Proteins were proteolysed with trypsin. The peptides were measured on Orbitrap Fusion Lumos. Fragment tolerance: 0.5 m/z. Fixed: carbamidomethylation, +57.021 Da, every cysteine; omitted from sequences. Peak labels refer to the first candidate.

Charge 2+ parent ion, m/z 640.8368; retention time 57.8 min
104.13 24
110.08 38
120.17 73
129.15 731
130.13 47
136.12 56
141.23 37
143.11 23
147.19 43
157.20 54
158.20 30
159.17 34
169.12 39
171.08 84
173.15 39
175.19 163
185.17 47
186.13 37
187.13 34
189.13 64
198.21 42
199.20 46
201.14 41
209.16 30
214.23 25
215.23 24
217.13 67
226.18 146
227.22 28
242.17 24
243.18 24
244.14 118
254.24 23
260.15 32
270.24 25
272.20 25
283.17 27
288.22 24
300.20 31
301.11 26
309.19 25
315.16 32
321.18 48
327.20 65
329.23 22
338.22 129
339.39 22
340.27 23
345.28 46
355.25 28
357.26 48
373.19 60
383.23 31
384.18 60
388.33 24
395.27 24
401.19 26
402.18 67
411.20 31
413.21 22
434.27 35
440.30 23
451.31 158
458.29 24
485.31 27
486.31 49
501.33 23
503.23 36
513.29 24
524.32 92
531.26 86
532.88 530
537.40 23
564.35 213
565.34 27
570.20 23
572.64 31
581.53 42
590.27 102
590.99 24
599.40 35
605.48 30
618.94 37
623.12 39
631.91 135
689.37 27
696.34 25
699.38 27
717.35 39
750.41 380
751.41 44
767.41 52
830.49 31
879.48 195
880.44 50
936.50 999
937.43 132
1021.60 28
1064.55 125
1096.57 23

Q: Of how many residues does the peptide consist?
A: A total of 10 residues.

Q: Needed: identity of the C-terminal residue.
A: Residue: arginine (R).

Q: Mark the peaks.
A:
- y7, 936.50
- y8^2, 532.88
- y5, 750.41
- y4, 564.35
- y6, 879.48
- y1, 175.19
- y3, 451.31
- precursor-H2O^2, 631.91
- y7 M+1, 937.43
- y2, 338.22
- y8, 1064.55
- y9^2, 590.27
- b5, 531.26
- b2, 217.13
- b4, 402.18
- b3-H2O, 327.20
- a2, 189.13
- b4-H2O, 384.18
- Imm-Y, 136.12
- y6 M+1, 880.44
- y2-NH3, 321.18
- b3, 345.28
- y5 M+1, 751.41
- b6, 717.35
- y3-NH3, 434.27
- Imm-W, 159.17
- b7, 830.49
- b6-H2O, 699.38
- y4 M+1, 565.34
- b5-H2O, 513.29

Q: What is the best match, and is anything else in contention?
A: TDKGEWLLYR [very high, 99%]